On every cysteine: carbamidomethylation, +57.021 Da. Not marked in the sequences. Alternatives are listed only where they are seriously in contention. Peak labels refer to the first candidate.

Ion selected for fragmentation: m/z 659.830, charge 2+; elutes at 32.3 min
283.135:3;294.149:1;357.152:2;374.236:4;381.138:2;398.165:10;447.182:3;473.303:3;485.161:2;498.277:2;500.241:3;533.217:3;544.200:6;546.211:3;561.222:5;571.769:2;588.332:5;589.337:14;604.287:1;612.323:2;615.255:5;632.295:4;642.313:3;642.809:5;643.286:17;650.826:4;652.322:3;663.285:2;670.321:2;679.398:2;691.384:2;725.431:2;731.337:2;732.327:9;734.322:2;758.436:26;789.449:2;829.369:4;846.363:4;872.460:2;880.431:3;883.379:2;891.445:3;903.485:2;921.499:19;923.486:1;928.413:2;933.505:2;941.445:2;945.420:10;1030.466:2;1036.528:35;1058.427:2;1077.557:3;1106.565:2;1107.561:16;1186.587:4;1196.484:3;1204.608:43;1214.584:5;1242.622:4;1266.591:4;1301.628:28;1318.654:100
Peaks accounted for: 283.135: b3 | 374.236: y3 | 381.138: b4-NH3 | 398.165: b4 | 447.182: PADY internal | 473.303: y4 | 544.200: b5-NH3 | 561.222: b5 | 588.332: y5 | 650.826: parent-H2O^2 | 731.337: b7 | 758.436: y7 | 846.363: b8 | 903.485: y8-H2O | 921.499: y8 | 928.413: b9-NH3 | 945.420: b9 | 1036.528: y9 | 1107.561: y10 | 1186.587: y11-H2O | 1204.608: y11 | 1318.654: parent
Proposed sequence: NPADYVADVLNK
Assignment confidence: 99%
Modified residues: none | Explained intensity: 65% | Protein's organism: Periconia digitata | Measured neutral mass: 1317.645 Da

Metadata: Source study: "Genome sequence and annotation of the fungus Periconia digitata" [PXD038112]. Sample source (organism): Periconia digitata. Sample conditions: strain: Y3 (CNCM I-4278); material: mycelium. Digestion: trypsin. Instrument for these spectra: timsTOF Pro.